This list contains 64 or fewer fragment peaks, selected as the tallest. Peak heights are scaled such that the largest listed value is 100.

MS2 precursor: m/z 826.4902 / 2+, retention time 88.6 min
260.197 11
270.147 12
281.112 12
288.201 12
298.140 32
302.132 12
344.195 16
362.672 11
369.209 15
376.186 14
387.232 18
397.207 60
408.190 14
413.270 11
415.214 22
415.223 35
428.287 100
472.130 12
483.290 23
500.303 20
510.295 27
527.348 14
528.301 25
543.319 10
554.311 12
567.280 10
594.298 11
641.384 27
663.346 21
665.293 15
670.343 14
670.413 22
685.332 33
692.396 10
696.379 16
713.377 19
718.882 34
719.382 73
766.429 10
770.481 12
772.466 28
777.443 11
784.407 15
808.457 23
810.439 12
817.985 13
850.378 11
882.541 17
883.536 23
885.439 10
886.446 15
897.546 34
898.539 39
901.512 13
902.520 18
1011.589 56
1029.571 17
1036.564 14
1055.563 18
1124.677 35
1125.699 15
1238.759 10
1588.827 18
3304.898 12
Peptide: LDSVILNAGVLEPIAK (fairly high)
PTMs: none | Molecular formula: C75H130N18O23 | Calculated mass: 1650.9556 Da | Precursor mass error: +6.2 ppm | Share of listed intensity explained: 36% | Bonds covered: 6 of 15 | Organism: Schizosaccharomyces pombe
What each peak is:
b3-H2O+ 298.140
b4-H2O+ 397.207
b4+ 415.223
y4+ 428.287
b5-H2O+ 510.295
b5+ 528.301
b6+ 641.384
y6+ 670.413
b8-H2O+ 808.457
precursor-NH3++ 817.985
y9+ 897.546
y10+ 1011.589
y11+ 1124.677

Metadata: Source organism: Schizosaccharomyces pombe 927. Recorded for this sample: material: mitochondria; extract: anti-cMyc immunoprecipitate. Protease used: trypsin. Instrument | timsTOF Pro.